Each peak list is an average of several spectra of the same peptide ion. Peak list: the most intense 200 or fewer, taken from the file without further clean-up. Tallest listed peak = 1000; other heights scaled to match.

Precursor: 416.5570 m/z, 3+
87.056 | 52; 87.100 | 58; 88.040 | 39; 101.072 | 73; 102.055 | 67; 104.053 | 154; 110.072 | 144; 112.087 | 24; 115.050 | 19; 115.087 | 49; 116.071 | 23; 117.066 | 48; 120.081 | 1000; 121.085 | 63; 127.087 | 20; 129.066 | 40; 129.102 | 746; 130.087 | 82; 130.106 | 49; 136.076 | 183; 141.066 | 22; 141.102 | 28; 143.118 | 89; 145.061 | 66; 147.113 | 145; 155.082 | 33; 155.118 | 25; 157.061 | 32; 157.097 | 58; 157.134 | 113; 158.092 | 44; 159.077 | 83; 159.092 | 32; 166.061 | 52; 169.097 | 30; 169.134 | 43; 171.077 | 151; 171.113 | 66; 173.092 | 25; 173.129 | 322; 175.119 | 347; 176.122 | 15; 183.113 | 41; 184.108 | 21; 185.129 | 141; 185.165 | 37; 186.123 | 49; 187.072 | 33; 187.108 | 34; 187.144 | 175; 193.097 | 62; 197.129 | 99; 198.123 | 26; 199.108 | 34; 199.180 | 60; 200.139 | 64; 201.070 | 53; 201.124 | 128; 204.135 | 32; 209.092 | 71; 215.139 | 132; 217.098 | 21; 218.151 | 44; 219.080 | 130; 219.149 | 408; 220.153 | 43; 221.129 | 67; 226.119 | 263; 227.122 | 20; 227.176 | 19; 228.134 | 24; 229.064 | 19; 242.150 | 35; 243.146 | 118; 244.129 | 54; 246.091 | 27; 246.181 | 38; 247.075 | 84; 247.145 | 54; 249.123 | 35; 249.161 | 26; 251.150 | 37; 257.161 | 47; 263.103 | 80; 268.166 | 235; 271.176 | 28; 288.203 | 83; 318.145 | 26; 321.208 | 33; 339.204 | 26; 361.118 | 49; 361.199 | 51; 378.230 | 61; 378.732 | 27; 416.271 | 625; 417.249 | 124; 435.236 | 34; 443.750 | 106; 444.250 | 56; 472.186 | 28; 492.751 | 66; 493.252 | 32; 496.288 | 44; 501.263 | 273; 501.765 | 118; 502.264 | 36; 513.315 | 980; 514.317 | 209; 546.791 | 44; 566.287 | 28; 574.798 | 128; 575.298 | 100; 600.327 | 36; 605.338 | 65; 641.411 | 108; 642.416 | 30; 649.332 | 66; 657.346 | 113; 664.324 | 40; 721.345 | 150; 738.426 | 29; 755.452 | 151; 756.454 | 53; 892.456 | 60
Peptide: VFN(deam)MNKPGALR 99%
Elemental formula: C55H90N16O15S
Theoretical neutral mass: 1246.6492 Da
Intensity explained: 44%
Backbone bonds with an ion: 8 of 10
Source protein: Uridylate kinase (pyrH, P0A7E9)
Taxon: Escherichia coli
Order not fixed by the main ion series: P7-A9
Peak assignments: 87.056 (N immonium), 104.053 (M immonium), 112.087 (R-NH3 immonium), 120.081 (F immonium), 121.085 (F immonium iso1), 158.092 (y1-NH3), 175.119 (y1), 176.122 (y1 iso1), 219.149 (a2), 220.153 (a2 iso1), 226.119 (int PGA), 227.122 (int PGA iso1), 242.150 (int GAL), 247.145 (b2), 257.161 (y5++), 271.176 (y2-NH3), 288.203 (y2), 321.208 (y6++), 339.204 (int PGAL), 361.118 (int N(deam)MN), 378.230 (y7++), 378.732 (y7++ iso1), 435.236 (y8-NH3++), 443.750 (y8++), 444.250 (y8++ iso1), 492.751 (y9-NH3++), 493.252 (y9-NH3++ iso1), 496.288 (y5-NH3), 501.263 (y9++), 501.765 (y9++ iso1), 502.264 (y9++ iso2), 513.315 (y5), 514.317 (y5 iso1), 566.287 (y10-NH3++), 574.798 (y10++), 575.298 (y10++ iso1), 641.411 (y6), 642.416 (y6 iso1), 738.426 (y7-NH3), 755.452 (y7), 756.454 (y7 iso1)

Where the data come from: Organism of origin: Escherichia coli. For these spectra the fragmentation method was HCD.